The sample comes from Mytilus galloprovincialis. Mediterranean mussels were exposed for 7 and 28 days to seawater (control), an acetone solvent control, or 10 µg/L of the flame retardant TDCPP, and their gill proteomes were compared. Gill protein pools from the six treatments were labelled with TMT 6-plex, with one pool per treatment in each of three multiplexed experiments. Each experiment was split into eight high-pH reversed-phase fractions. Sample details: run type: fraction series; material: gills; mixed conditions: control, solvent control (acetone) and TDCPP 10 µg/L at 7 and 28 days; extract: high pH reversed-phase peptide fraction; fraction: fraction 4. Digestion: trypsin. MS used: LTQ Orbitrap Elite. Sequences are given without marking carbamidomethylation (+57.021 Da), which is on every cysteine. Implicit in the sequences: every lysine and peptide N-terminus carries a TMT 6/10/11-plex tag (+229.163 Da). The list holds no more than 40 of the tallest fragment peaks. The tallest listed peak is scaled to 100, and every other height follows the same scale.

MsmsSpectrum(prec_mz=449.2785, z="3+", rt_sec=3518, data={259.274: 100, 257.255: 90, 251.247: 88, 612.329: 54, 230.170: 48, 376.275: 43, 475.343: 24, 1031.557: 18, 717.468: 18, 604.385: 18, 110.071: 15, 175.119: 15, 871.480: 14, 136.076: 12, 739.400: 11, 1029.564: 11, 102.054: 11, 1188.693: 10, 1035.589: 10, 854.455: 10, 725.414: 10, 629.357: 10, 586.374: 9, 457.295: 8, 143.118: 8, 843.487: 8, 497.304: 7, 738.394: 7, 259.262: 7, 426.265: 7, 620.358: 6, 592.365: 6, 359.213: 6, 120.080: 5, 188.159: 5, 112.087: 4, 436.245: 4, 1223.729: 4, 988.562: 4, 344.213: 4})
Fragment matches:
102.05  immonium E
112.09  immonium R-NH3
230.17  intact tag
376.28  y1
426.27  b2-NH3
436.25  b6²⁺
475.34  y2
497.30  b3-NH3
586.37  y3-H2O
604.39  y3
612.33  b4-NH3
629.36  b4
717.47  y4
725.41  b5-NH3
843.49  a6
854.46  b6-NH3
871.48  b6
Best hit: GRADIEVK (prob. 0.99)
Modified residues: only the fixed ones | Bonds covered: 4 of 7 | From protein: Major vault protein (MGAL_10B015705, A0A8B6H5L2) | Location: 615-622 | Taxon: Mytilus galloprovincialis